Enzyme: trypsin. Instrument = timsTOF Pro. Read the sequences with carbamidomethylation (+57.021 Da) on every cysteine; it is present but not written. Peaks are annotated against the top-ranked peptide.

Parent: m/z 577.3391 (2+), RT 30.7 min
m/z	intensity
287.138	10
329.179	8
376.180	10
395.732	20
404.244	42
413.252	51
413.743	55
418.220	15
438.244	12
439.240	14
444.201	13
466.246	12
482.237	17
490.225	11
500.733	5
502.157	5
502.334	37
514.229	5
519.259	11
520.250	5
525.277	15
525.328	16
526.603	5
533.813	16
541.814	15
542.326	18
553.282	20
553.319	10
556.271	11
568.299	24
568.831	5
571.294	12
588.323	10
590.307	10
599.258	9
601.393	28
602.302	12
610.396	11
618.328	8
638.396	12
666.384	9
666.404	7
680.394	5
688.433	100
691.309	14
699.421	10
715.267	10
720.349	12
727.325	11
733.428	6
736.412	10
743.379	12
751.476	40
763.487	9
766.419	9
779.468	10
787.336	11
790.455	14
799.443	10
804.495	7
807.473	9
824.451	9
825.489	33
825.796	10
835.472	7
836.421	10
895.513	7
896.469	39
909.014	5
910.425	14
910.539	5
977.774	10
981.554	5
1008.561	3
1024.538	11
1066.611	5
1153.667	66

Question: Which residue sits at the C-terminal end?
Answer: Arginine [R].

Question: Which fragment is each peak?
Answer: y4 502.33; y5 601.39; y6 688.43; y7 825.49; y7++ 413.25; y10++ 541.81; b4 329.18; b5 466.25; b6 553.28; y7-H2O 807.47; y7-H2O++ 404.24; a5 438.24; a6 525.28; p-NH3++ 568.83; p 1153.67

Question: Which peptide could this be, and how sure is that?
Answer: ASGLHSVLLTR
Reliability: 0.95
Close rivals: -

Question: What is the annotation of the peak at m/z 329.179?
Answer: m/z 329.179 corresponds to b4, i.e. the first 4 residues (ASGL), charge 1+.

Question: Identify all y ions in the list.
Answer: y4, y5, y6, y7 and y10.

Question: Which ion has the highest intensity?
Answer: The ion observed at m/z 688.433 is y6. It represents the last 6 residues (SVLLTR), charge 1+.